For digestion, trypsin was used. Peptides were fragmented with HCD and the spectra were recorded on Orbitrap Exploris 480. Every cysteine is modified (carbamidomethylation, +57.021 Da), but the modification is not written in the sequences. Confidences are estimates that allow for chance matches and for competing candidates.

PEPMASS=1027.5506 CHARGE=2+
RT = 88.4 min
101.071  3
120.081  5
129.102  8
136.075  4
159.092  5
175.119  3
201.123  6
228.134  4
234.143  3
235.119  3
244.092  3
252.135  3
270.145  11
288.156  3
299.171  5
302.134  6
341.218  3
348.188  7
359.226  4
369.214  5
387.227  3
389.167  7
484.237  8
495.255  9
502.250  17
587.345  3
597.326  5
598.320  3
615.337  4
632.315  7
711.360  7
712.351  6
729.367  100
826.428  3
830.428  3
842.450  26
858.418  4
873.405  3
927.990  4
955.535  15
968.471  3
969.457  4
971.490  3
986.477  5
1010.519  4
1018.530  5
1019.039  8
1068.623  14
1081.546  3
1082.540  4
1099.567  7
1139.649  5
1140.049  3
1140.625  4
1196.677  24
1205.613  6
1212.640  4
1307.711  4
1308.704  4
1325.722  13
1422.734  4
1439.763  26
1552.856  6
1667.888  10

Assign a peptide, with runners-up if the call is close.
  LSSVDINEGALLLPHFNSK | 99%

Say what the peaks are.
234.143: y2 | 348.188: y3 | 495.255: y4 | 632.315: y5 | 842.450: y7 | 955.535: y8 | 1068.623: y9 | 1139.649: y10 | 1196.677: y11 | 1439.763: y13 | 1552.856: y14 | 1667.888: y15 | 201.123: b2 | 288.156: b3 | 387.227: b4 | 502.250: b5 | 615.337: b6 | 729.367: b7 | 858.418: b8 | 986.477: b10 | 1099.567: b11 | 1212.640: b12 | 1325.722: b13 | 129.102: y1-H2O | 1422.734: y13-NH3 | 270.145: b3-H2O | 369.214: b4-H2O | 484.237: b5-H2O | 597.326: b6-H2O | 711.360: b7-H2O | 712.351: b7-NH3 | 968.471: b10-H2O | 969.457: b10-NH3 | 1081.546: b11-H2O | 1082.540: b11-NH3 | 1307.711: b13-H2O | 1308.704: b13-NH3 | 359.226: a4 | 830.428: a8 | 1018.530: parent-H2O²⁺ | 1019.039: parent-NH3²⁺ | 228.134: internal IN | 235.119: internal PH | 244.092: internal NE | 302.134: internal SVD | 389.167: internal SSVD | 120.081: immonium F

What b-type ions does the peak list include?
b2, b3, b4, b5, b6, b7, b8, b10, b11, b12 and b13.